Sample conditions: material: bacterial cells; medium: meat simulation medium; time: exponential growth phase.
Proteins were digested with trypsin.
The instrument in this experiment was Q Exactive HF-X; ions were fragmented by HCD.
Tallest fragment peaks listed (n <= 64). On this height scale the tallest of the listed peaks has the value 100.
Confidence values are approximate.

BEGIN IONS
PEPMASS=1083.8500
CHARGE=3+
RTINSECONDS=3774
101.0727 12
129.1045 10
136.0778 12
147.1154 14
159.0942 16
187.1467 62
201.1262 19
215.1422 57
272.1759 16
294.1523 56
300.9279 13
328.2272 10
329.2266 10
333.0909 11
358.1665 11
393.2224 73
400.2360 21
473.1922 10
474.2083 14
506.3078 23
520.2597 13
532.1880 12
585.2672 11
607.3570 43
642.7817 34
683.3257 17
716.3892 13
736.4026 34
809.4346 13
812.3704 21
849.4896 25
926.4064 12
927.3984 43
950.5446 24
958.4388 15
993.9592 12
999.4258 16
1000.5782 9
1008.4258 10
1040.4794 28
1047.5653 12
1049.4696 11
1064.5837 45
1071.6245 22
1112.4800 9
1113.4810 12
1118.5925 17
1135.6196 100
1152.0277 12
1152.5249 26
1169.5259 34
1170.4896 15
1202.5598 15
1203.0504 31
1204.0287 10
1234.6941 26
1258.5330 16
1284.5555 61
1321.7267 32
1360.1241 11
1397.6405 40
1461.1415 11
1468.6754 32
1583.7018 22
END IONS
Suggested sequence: YREAYEDLEDIADGC(+57.02)QSVANTLETIVM(+15.99)K 99%
PTMs: carbamidomethylation on C15 and oxidation on M27
Theoretical neutral mass: 3248.4853 Da
Error: +13.2 ppm
Intensity explained: 76%
Stretches of unproven order: Y1-A4, G14-Q16
Fragment assignments: y1 = 147.1154, y2 = 294.1523, y3 = 393.2224, y4 = 506.3078, y5 = 607.3570, y6 = 736.4026, y7 = 849.4896, y8 = 950.5446, y9 = 1064.5837, y10 = 1135.6196, y11 = 1234.6941, y12 = 1321.7267, b4 = 520.2597, b5 = 683.3257, b6 = 812.3704, b7 = 927.3984, b8 = 1040.4794, b9 = 1169.5259, b9²⁺ = 585.2672, b10 = 1284.5555, b10²⁺ = 642.7817, b11 = 1397.6405, b12 = 1468.6754, b13 = 1583.7018, b17²⁺ = 1008.4258, y1-H2O = 129.1045, y9-CH4SO = 1000.5782, y9-NH3 = 1047.5653, y10-CH4SO = 1071.6245, y10-NH3 = 1118.5925, y13-H2O²⁺ = 716.3892, b17-H2O²⁺ = 999.4258, internal TL-CO = 187.1467, internal TL = 215.1422, internal DGC(+57.02) = 333.0909, internal EDL = 358.1665, internal DLED = 473.1922, imm Q = 101.0727, imm Y = 136.0778